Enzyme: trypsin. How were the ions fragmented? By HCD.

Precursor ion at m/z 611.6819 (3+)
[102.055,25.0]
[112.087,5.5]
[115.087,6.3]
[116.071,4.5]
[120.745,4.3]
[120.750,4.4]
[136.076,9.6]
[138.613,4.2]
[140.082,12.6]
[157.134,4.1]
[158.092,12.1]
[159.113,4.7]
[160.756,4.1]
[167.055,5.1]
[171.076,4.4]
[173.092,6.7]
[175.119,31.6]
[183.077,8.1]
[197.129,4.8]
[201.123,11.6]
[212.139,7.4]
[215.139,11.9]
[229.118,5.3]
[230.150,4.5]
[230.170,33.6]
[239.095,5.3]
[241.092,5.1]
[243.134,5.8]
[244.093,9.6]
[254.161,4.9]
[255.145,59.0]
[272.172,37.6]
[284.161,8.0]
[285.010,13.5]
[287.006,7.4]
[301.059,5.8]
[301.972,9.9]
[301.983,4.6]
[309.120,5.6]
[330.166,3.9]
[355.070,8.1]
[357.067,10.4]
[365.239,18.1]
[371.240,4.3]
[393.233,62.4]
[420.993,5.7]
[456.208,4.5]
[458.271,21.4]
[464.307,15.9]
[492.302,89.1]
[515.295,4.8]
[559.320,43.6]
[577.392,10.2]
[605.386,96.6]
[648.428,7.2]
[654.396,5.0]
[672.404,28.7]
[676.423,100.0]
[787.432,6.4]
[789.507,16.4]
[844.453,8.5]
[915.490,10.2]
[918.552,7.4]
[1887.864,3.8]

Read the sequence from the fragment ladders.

Charge 3+ and m/z 611.6819 put the neutral mass of the precursor at 1832.024 Da.

Reading from the C-terminal end, the y series starts at water plus a proton (19.018):
y1 175.119: +156.101 = R
y2 272.172: +97.053 = P
y3 371.240: +99.068 = V
y4 458.271: +87.031 = S
y5 559.320: +101.049 = T
y6 672.404: +113.084 = L/I
y7 787.432: +115.028 = D
y8 844.453: +57.021 = G
y9 915.490: +71.037 = A
Step from the last y ion to MH+: 917.54 = an unread stretch

b ladder, starting at 1.007 for a proton, read from the N-terminus:
b1 393.233: +392.226 = Y with the terminal +229.16
b2 492.302: +99.069 = V
b3 605.386: +113.084 = L/I
b4 676.423: +71.037 = A
b5 789.507: +113.084 = L/I
b6 918.552: +129.045 = E

(tmt)-YVLALEAGDITSVPR, calculated mass 1832.025 Da, is the peptide that was matched. Telling L from I takes more than these masses.

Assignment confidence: 0.99
Annotation:
ion	m/z
Imm-E	102.06
Imm-R-NH3	112.09
Imm-Y	136.08
y1-NH3	158.09
y1	175.12
int. VP	197.13
int. DI-CO	201.12
int. IT	215.14
int. DI	229.12
cleaved tag	230.17
int. LE	243.13
int. AGD	244.09
y2-H2O	254.16
y2-NH3	255.15
y2	272.17
int. SVP	284.16
int. DIT	330.17
a1	365.24
y3	371.24
b1	393.23
y4	458.27
a2	464.31
b2	492.30
y5	559.32
a3	577.39
b3	605.39
a4	648.43
y6-H2O	654.40
y6	672.40
b4	676.42
y7	787.43
b5	789.51
y8	844.45
y9	915.49
b6	918.55